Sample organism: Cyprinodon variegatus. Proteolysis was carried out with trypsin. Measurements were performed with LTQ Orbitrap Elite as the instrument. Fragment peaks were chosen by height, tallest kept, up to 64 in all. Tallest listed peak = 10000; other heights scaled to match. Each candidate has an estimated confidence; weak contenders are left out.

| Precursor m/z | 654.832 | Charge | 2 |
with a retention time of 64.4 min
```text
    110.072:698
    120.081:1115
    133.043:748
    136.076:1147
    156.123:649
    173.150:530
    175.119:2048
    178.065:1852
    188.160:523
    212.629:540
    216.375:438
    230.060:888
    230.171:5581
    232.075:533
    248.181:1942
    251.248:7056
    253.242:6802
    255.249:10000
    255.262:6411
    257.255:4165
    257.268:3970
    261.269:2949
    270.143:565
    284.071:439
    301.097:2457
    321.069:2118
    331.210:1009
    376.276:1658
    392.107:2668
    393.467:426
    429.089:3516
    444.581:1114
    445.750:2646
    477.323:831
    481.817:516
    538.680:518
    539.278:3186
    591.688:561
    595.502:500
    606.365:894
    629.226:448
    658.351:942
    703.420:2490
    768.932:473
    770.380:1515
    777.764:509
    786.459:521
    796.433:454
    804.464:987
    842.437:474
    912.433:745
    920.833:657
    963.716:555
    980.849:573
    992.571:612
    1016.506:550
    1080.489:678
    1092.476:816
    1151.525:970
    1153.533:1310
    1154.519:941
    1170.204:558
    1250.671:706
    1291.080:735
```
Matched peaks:
y1: 175.12
y3: 331.21
y6: 770.38
b3: 539.28
imm H: 110.07
imm F: 120.08
imm Y: 136.08
whole tag: 230.17
Assignment: (+229.16)-GHDFYEGVR
ID confidence: good
PTMs: a TMT 6/10/11-plex tag on the N-terminus; Molecular formula: C56[13C]4H86N15[15N]O17; Calculated mass: 1307.6461 Da; Share of listed intensity explained: 15%; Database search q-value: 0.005; Protein: 3-hydroxyisobutyryl-CoA hydrolase (A0A3Q2EJ06); Residues: 335-343; Taxon: Cyprinodon variegatus; Observed mass: 1307.649 Da